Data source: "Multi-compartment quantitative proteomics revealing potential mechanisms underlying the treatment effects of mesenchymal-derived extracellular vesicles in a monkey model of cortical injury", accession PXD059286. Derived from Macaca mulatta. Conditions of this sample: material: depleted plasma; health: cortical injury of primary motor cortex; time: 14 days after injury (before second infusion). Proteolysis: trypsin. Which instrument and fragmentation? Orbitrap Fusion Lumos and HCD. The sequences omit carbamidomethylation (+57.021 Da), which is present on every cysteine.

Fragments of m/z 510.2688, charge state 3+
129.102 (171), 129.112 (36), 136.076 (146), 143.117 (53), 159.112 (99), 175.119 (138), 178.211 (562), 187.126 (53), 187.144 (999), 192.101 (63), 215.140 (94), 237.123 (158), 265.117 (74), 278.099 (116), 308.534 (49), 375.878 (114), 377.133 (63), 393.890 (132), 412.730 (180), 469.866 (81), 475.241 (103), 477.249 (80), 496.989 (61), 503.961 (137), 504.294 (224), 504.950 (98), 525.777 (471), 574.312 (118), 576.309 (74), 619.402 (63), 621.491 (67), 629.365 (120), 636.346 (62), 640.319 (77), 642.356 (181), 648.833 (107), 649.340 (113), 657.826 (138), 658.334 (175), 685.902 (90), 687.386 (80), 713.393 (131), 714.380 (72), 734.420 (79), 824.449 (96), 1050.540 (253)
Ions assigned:
ion	m/z
y1	175.119
y3	475.241
y4	574.312
y5	687.386
y6	824.449
y6++	412.730
y7++	477.249
y8	1050.540
y8++	525.777
y10++	657.826
y11++	714.380
b2	215.140
b5	576.309
y10-H2O++	648.833
a2	187.144
int(YT-CO)	237.123
int(YT)	265.117
imm. R	129.112
imm. Y	136.076
y10-H2O++ 13C	649.340
Rank 1: TIYTPEHLVHYR
Reliability: confident, 99%
Calculated mass: 1527.7834 Da
Mass error: +0.8 ppm
Share of listed intensity explained: 53%
Cleavages seen: 9 of 11
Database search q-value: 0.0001
Source protein: Complement C3 (LOC714514, A0A5F7ZKP5)
Precursor neutral mass: 1527.785 Da
Order not shown by the fragments: Y3-T4, H10-Y11